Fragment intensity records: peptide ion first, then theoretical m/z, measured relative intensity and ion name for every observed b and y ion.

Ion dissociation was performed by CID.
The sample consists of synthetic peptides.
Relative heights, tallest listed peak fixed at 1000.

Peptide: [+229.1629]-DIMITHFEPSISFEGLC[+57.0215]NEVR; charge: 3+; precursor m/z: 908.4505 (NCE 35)
> 274.187[10] y2
> 345.197[40] b1
> 458.281[50] b2
> 470.760[280] b6^2
> 517.273[20] y4
> 544.294[150] b7^2
> 589.322[130] b3
> 608.815[1000] b8^2
> 657.342[110] b9^2
> 662.322[10] y11^2
> 677.304[90] y5
> 700.858[40] b10^2
> 702.406[170] b4
> 754.364[180] y13^2
> 757.400[60] b11^2
> 790.388[50] y6
> 800.916[50] b12^2
> 803.453[330] b5
> 818.885[30] y14^2
> 847.409[260] y7
> 874.450[30] b13^2
> 938.971[120] b14^2
> 940.512[120] b6
> 960.949[30] y16^2
> 967.482[50] b15^2
> 976.452[160] y8
> 1011.473[20] y17^2
> 1024.024[70] b16^2
> 1087.581[80] b7
> 1104.039[20] b17^2
> 1123.520[170] y9
> 1133.535[10] y19^2
> 1161.061[10] b18^2
> 1190.077[20] y20^2
> 1210.552[400] y10
> 1216.623[250] b8
> 1225.582[90] b19^2
> 1275.116[70] b20^2
> 1323.636[60] y11
> 1410.668[50] y12
> 1507.721[550] y13
> 1636.764[90] y14
> 1783.832[30] y15

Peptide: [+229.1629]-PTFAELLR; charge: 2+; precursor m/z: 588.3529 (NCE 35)
> 175.119[130] y1
> 288.203[20] y2
> 401.287[490] y3
> 428.271[80] b2
> 530.330[30] y4
> 575.339[100] b3
> 601.367[90] y5
> 646.376[170] b4
> 748.435[140] y6
> 775.419[1000] b5
> 849.483[80] y7
> 888.503[670] b6
> 1001.587[370] b7

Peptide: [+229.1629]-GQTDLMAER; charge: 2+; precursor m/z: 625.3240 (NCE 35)
> 175.119[20] y1
> 287.192[100] b1
> 304.162[40] y2
> 375.199[30] y3
> 415.250[110] b2
> 506.239[50] y4
> 516.298[110] b3
> 619.323[1000] y5
> 631.325[980] b4
> 734.350[60] y6
> 744.409[390] b5
> 835.398[90] y7
> 875.449[320] b6
> 946.487[230] b7
> 963.456[40] y8
> 1075.529[360] b8

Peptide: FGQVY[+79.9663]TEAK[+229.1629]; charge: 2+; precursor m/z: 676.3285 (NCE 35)
> 205.097[20] b2
> 333.156[370] b3
> 339.205[30] y4^2
> 376.276[710] y1
> 432.224[190] b4
> 447.313[780] y2
> 460.720[20] y5^2
> 510.254[200] y6^2
> 574.284[310] y7^2
> 576.355[410] y3
> 602.794[160] y8^2
> 776.302[80] b6
> 905.344[180] b7
> 920.433[1000] y5
> 976.381[240] b8
> 1019.501[480] y6

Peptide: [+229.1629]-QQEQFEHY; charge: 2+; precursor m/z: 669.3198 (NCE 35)
> 319.140[230] y2
> 358.229[40] b1
> 426.680[20] y6^2
> 448.183[40] y3
> 486.287[50] b2
> 578.783[970] b7^2
> 595.251[60] y4
> 615.330[120] b3
> 723.310[30] y5
> 743.389[220] b4
> 852.352[10] y6
> 890.457[230] b5
> 980.411[10] y7
> 1019.500[1000] b6

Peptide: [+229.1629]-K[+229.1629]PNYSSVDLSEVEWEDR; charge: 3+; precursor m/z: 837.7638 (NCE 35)
> 290.146[32] y2
> 294.218[11] b1^2
> 399.766[53] b3^2
> 481.297[63] b4^2
> 525.230[126] y8^2
> 568.329[179] b6^2
> 587.428[158] b1
> 605.268[189] y4
> 617.863[116] b7^2
> 639.286[11] y10^2
> 675.377[1000] b8^2
> 732.336[211] y12^2
> 734.310[74] y5
> 775.852[126] y13^2
> 798.524[63] b3
> 839.956[42] b11^2
> 889.490[105] b12^2
> 954.012[242] b13^2
> 961.587[21] b4
> 962.421[74] y7
> 1047.051[21] b14^2
> 1048.619[21] b5
> 1049.453[179] y8
> 1111.573[63] b15^2
> 1135.651[21] b6
> 1162.537[189] y9
> 1169.086[116] b16^2
> 1234.720[21] b7
> 1277.564[116] y10
> 1349.747[21] b8
> 1376.633[32] y11
> 1463.665[32] y12
> 1550.697[21] y13
> 1924.856[21] y16

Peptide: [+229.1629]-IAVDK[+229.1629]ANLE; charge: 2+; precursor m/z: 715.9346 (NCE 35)
> 343.254[190] b1
> 414.291[160] b2
> 446.225[10] y4
> 493.326[180] b5^2
> 513.360[230] b3
> 528.845[110] b6^2
> 544.811[20] y8^2
> 585.866[550] b7^2
> 628.387[1000] b4
> 642.408[450] b8^2
> 803.482[590] y5
> 918.509[190] y6
> 985.645[20] b5
> 1017.578[130] y7
> 1056.682[20] b6
> 1088.615[360] y8